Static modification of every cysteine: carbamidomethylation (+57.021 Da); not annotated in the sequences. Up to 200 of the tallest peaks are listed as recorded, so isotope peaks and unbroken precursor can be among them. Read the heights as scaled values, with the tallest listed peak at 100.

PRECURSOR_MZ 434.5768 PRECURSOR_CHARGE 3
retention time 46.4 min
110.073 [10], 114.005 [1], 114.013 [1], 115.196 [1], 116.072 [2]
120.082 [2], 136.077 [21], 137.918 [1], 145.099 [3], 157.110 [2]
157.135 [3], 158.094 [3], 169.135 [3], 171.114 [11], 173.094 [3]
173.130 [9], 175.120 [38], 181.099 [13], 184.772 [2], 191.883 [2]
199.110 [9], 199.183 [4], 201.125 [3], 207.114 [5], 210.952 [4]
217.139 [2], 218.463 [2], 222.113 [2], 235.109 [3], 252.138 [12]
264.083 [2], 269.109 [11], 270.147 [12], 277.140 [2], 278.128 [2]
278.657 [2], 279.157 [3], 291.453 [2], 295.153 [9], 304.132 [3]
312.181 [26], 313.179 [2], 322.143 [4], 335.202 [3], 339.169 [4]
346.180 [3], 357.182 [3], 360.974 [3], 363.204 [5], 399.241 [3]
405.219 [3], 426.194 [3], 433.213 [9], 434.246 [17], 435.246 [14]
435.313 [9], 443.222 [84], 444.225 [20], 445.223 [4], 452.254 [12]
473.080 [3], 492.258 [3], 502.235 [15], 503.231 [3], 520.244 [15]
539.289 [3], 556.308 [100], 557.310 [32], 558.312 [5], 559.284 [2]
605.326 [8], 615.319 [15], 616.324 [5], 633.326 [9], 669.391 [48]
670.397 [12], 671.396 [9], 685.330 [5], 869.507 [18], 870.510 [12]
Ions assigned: y1 (175.120) | y2 (312.181) | y3 (443.222) | y3++ (222.113) | y4 (556.308) | y4++ (278.657) | y5 (669.391) | y5++ (335.202) | y7 (869.507) | b2 (199.110) | b3 (270.147) | b5 (520.244) | b6 (633.326) | y1-H2O (157.110) | y1-NH3 (158.094) | y2-NH3 (295.153) | y3-NH3 (426.194) | b2-H2O (181.099) | b3-H2O (252.138) | b5-H2O (502.235) | b6-H2O (615.319) | a2 (171.114) | internal-TA-CO (145.099) | internal-TA (173.094) | internal-SL-CO (173.130) | internal-SL (201.125) | internal-AY-CO (207.114) | internal-AY (235.109) | internal-MH (269.109) | internal-AYS-H2O (304.132) | internal-AYS (322.143) | immonium H (110.073) | immonium Y (136.077) | y3 M+1 (444.225) | y4 M+1 (557.310) | y4 M+2 (558.312) | b6-H2O M+1 (616.324) | y5 M+1 (670.397) | y5 M+2 (671.396) | y7 M+1 (870.510)
Interpretation: PTAYSLLIMHR
Probability correct: 99%
Modified residues: none; Molecular formula: C59H96N16O15S; Mass error: +9.5 ppm; Bond coverage: 9 of 10; Protein: Amidophosphoribosyltransferase (PPAT, Q06203); Residues: 181-191; Precursor neutral mass: 1300.709 Da

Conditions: The sample was sourced from Homo sapiens. Acquired with HCD fragmentation.